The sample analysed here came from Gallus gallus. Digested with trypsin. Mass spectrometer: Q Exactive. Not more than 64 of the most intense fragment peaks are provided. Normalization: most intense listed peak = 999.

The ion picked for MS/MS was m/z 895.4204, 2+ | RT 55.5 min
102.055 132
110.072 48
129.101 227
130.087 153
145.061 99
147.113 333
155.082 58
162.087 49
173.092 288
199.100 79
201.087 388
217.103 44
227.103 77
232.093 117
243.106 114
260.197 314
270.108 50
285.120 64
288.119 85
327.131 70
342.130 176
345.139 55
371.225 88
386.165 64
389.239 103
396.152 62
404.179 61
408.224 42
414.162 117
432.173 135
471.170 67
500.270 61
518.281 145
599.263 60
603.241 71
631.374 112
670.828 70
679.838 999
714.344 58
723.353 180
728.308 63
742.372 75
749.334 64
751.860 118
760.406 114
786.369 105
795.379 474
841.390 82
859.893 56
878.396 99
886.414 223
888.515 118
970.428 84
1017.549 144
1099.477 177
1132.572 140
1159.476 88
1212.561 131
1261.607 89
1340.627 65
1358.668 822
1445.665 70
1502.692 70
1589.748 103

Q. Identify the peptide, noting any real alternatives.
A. AESGSPEDEKEIEELK
Certainty: 99%
Other contenders: none close

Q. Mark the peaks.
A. 147.11 -> y1, 260.20 -> y2, 389.24 -> y3, 518.28 -> y4, 760.41 -> y6, 1017.55 -> y8, 1132.57 -> y9, 1261.61 -> y10, 1358.67 -> y11, 679.84 -> y11^2, 723.35 -> y12^2, 751.86 -> y13^2, 1589.75 -> y14, 795.38 -> y14^2, 859.89 -> y15^2, 201.09 -> b2, 288.12 -> b3, 345.14 -> b4, 432.17 -> b5, 1159.48 -> b11, 129.10 -> y1-H2O, 130.09 -> y1-NH3, 371.23 -> y3-H2O, 500.27 -> y4-H2O, 670.83 -> y11-H2O^2, 714.34 -> y12-H2O^2, 786.37 -> y14-H2O^2, 270.11 -> b3-H2O, 327.13 -> b4-H2O, 414.16 -> b5-H2O, 173.09 -> a2, 404.18 -> a5, 886.41 -> precursor-H2O^2, 145.06 -> int. SG, 227.10 -> int. PE, 232.09 -> int. SGS, 342.13 -> int. PED, 471.17 -> int. PEDE, 599.26 -> int. PEDEK, 728.31 -> int. PEDEKE, 102.06 -> imm. E

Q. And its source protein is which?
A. Nuclear autoantigenic sperm protein (NASP, A0A8V1A5R8), residues 572 to 587 (other genes whose proteins hold it: 1).

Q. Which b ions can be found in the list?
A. b2, b3, b4, b5 and b11.